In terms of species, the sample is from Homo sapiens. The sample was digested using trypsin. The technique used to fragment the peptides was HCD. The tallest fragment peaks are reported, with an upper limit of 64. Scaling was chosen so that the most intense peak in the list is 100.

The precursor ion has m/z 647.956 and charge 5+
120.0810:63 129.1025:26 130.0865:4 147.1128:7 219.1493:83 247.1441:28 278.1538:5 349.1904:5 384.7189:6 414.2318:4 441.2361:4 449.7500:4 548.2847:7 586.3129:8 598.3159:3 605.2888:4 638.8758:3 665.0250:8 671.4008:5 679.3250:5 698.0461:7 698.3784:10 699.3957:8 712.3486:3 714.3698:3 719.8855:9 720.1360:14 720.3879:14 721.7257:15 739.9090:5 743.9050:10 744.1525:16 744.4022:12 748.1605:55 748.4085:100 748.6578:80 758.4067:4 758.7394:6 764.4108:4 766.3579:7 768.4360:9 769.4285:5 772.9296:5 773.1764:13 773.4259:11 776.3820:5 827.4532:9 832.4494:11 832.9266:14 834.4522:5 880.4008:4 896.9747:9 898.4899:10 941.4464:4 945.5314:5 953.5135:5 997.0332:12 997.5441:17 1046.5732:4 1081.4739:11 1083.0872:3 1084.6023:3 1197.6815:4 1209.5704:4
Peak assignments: 147.1128 = y1; 278.1538 = y2; 349.1904 = y3; 548.2847 = y5; 679.3250 = y6; 766.3579 = y7; 880.4008 = y8; 1081.4739 = y10; 1209.5704 = y11; 605.2888 = y11^2; 712.3486 = y13^2; 776.3820 = y14^2; 832.9266 = y15^2; 896.9747 = y16^2; 598.3159 = y16^3; 953.5135 = y17^2; 997.0332 = y18^2; 665.0250 = y18^3; 1046.5732 = y19^2; 698.0461 = y19^3; 721.7257 = y20^3; 764.4108 = y21^3; 247.1441 = b2; 832.4494 = b7; 945.5314 = b8; 129.1025 = y1-18; 130.0865 = y1-17; 219.1493 = a2; 120.0810 = F immonium; 698.3784 = y19^3+i
Hits:
* FVLMRANIQAVSLKIQTLKSNNSMAQAMK (very strong, 99%)
PTMs: none
Calculated monoisotopic mass: 3234.7403 Da
Protein: Charged multivesicular body protein 2a (CHMP2A, O43633)
Location: 76-104
Species: Homo sapiens
Neutral mass: 3234.744 Da
Order taken from the database: F1-V2, L3-N7, T17-L18, S20-N21, A25-Q26